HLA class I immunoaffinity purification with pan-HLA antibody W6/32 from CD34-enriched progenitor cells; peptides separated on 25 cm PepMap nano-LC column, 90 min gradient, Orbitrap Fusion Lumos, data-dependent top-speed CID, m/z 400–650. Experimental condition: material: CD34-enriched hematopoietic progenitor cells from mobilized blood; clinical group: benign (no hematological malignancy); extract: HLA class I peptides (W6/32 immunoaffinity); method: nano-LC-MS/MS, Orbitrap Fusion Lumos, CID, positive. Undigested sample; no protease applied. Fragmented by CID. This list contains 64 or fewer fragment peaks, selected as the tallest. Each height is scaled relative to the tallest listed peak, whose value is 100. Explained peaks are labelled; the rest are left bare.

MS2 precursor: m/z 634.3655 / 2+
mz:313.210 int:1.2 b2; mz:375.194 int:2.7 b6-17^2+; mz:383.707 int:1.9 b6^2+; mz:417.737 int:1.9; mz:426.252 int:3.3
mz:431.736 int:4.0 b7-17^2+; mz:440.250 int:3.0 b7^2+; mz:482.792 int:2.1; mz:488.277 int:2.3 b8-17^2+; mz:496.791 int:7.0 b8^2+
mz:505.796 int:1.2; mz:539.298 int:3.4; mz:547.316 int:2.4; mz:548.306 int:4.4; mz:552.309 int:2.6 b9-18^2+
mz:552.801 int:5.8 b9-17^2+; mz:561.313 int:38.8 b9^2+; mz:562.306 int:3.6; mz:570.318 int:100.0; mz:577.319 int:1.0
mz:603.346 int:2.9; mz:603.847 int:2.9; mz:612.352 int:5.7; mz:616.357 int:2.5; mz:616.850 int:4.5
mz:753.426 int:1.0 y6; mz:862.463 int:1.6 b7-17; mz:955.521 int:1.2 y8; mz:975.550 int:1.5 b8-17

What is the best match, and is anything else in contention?
1. RRTTHNIIEK	99%

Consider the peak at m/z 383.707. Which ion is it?
m/z: 383.707 | Ion: b6^2+ | Description: the first 6 residues (RRTTHN), charge 2+

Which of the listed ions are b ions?
b2, b6, b7, b8 and b9.

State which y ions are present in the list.
y6 and y8.